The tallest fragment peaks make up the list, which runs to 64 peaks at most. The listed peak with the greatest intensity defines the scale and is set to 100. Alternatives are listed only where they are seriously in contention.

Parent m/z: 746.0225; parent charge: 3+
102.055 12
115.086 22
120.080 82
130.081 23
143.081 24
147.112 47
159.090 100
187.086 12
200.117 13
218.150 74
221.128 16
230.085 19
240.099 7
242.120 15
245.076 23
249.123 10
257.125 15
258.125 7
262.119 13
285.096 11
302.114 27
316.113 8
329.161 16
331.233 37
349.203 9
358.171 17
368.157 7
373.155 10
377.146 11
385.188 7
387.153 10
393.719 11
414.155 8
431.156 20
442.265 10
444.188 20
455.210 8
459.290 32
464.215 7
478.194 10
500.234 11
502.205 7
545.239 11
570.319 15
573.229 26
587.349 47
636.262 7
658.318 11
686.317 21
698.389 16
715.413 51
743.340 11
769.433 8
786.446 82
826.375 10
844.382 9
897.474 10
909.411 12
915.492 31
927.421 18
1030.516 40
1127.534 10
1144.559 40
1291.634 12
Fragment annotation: 102.055 = Imm-E, 115.086 = a2, 120.080 = Imm-F, 143.081 = b2, 147.112 = y1, 159.090 = Imm-W, 218.150 = y2, 221.128 = int(TF-CO), 245.076 = int(DQ[Deamidated]), 249.123 = int(TF), 257.125 = int(QQ), 258.125 = int(AW), 262.119 = int(FN), 302.114 = int(WD), 316.113 = int(DEA), 329.161 = b3, 331.233 = y3, 377.146 = int(FND), 431.156 = int(WDQ[Deamidated]), 442.265 = y4-NH3, 444.188 = b4, 459.290 = y4, 464.215 = int(TTFN), 478.194 = int(TFND), 545.239 = a5, 570.319 = y5-NH3, 573.229 = b5, 587.349 = y5, 658.318 = a6, 686.317 = b6, 698.389 = y6-NH3, 715.413 = y6, 743.340 = b7, 769.433 = y7-NH3, 786.446 = y7, 826.375 = b8-H2O, 844.382 = b8, 897.474 = y8-H2O, 915.492 = y8, 927.421 = b9-H2O, 1030.516 = y9, 1127.534 = y10-NH3, 1144.559 = y10, 1291.634 = y11
Ranked matches: {"AAWDQ[Deamidated]LGTTFNDEAQQQLAK": "99%"}
Error: +0.6 ppm
Intensity explained: 83%
Bonds covered: 18 of 19
Precursor neutral mass: 2235.046 Da
Stretches of unproven order: none

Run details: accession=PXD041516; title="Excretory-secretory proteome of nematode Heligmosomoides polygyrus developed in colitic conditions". The sample was prepared from Heligmosomoides polygyrus bakeri. Sample conditions: material: excretory-secretory products; time: L4 stage (6 days post infection). Proteolytic enzyme: trypsin. Measurements were performed with LTQ Orbitrap Elite as the instrument.